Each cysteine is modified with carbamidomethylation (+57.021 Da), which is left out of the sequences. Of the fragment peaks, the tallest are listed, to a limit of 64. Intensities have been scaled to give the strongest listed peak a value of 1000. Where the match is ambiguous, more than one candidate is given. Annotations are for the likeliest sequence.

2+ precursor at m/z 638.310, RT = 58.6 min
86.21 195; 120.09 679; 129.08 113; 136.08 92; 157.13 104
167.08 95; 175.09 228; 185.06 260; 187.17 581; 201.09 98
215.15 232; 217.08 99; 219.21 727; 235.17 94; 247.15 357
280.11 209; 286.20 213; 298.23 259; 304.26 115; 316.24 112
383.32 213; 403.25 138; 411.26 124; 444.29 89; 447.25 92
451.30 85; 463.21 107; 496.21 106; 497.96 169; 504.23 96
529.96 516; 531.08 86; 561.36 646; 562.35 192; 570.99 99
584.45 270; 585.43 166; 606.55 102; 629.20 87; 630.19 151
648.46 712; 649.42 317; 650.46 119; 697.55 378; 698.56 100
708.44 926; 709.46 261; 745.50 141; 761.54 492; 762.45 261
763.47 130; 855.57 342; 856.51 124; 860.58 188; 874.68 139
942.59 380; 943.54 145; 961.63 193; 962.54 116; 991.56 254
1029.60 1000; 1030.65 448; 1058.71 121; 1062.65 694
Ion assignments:
  175.09 y1 +R
  447.25 y4 +SNA
  504.23 y5 +G
  561.36 y6 +G
  708.44 y7 +F
  855.57 y8 +F
  942.59 y9 +S
  1029.60 y10 +S
  247.15 b2 +VF
  157.13 y1-H2O
  316.24 b3-H2O
  403.25 b4-H2O
  219.21 a2
  120.09 imm F
  562.35 y6+i
  709.46 y7+i
  856.51 y8+i
  943.54 y9+i
Match: VFSSFFGGSNAR [almost certain, 99%]
Modified residues: none
Calculated monoisotopic mass: 1274.6044 Da
Intensity explained: 40%
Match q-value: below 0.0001
Protein's organism: Toxoplasma gondii
Observed mass: 1274.605 Da

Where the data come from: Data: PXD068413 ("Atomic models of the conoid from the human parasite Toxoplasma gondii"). The sample under study is from Toxoplasma gondii. enzyme=trypsin. Analysis was carried out on Orbitrap Eclipse. Fragment m/z values are accurate only to about 0.5.